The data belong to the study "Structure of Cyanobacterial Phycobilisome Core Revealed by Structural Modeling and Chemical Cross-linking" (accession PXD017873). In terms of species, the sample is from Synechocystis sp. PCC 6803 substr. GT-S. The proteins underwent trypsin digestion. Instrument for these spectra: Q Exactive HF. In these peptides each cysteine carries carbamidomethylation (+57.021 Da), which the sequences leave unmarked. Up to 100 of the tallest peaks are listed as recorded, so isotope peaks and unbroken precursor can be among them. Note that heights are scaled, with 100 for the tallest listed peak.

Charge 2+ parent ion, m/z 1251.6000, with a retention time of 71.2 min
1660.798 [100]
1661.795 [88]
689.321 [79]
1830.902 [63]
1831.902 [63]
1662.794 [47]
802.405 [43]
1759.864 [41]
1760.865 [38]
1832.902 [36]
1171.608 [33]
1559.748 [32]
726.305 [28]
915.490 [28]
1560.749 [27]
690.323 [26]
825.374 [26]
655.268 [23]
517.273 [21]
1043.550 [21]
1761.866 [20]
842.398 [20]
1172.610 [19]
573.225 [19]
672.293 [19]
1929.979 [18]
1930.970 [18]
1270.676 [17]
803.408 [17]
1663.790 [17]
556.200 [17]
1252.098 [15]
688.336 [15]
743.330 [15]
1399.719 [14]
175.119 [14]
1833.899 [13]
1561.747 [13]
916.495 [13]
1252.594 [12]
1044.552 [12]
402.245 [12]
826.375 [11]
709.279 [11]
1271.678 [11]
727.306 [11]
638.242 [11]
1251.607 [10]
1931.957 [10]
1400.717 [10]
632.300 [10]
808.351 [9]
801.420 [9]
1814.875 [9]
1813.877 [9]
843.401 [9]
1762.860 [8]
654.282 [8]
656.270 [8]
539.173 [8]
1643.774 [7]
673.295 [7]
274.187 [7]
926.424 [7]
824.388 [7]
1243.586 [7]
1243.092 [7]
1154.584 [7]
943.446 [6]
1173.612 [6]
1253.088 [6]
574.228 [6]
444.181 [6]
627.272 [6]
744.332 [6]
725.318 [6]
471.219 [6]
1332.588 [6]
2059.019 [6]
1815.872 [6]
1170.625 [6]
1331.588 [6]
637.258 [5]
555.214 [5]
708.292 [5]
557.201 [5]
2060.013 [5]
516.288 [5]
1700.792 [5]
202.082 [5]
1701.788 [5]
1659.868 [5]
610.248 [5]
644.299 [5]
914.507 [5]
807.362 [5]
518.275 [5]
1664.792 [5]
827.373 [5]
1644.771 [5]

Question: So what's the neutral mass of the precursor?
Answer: Mass (neutral) 2501.185 Da, computed as (m/z − 1.00728) × 2.

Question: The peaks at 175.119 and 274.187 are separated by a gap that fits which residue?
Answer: The residue mass of valine (V) is 99.068, which matches the gap of 99.068.

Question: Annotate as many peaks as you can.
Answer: y1 = 175.119; y2 = 274.187; y3 = 402.245; y4 = 517.273; y5 = 632.300; y6 = 689.321; y7 = 802.405; y8 = 915.490; y9 = 1043.550; y10 = 1171.608; y11 = 1270.676; y12 = 1399.719; y13 = 1559.748; y14 = 1660.798; y15 = 1759.864; y16 = 1830.902; y17 = 1929.979; y18 = 2059.019; b2 = 202.082; b5 = 444.181; b6 = 573.225; b7 = 672.293; b8 = 743.330; b9 = 842.398; b10 = 943.446; b13 = 1331.588; b16 = 1700.792; b17 = 1813.877; y10-NH3 = 1154.584; y14-NH3 = 1643.774; b6-H2O = 555.214; b6-NH3 = 556.200; b7-H2O = 654.282; b7-NH3 = 655.268; b8-H2O = 725.318; b8-NH3 = 726.305; b9-H2O = 824.388; b9-NH3 = 825.374; b10-NH3 = 926.424; a7 = 644.299; prec-NH3++ = 1243.092; y4 isotope = 518.275; b6-NH3 isotope = 557.201; b6 isotope = 574.228; b7-NH3 isotope = 656.270; b7 isotope = 673.295; y6 isotope = 690.323; b8-NH3 isotope = 727.306; b8 isotope = 744.332; y7 isotope = 803.408; b9-NH3 isotope = 826.375; b9-NH3 2nd isotope = 827.373; b9 isotope = 843.401; y8 isotope = 916.495; y9 isotope = 1044.552; y10 isotope = 1172.610; y10 2nd isotope = 1173.612; prec-NH3++ isotope = 1243.586; y11 isotope = 1271.678; b13 isotope = 1332.588; y12 isotope = 1400.717; y13 isotope = 1560.749; y13 2nd isotope = 1561.747; y14-NH3 isotope = 1644.771; y14 isotope = 1661.795; y14 2nd isotope = 1662.794; y14 3rd isotope = 1663.790; b16 isotope = 1701.788; y15 isotope = 1760.865; y15 2nd isotope = 1761.866; y15 3rd isotope = 1762.860; b17 isotope = 1814.875; b17 2nd isotope = 1815.872; y16 isotope = 1831.902; y16 2nd isotope = 1832.902; y16 3rd isotope = 1833.899; y17 isotope = 1930.970; y17 2nd isotope = 1931.957; y18 isotope = 2060.013

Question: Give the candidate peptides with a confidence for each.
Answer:
#1 NSAGNEVAVTCEVQQLLGDN(deam)QVR, 0.95

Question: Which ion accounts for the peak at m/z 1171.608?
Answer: mz=1171.608; ion=y10; description=the last 10 residues (QQLLGDNQVR), charge 1+

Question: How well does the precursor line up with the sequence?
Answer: The m/z calculates to 1251.5981, so the error is +1.5 ppm.

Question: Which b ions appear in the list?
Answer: b2, b5, b6, b7, b8, b9, b10, b13, b16 and b17.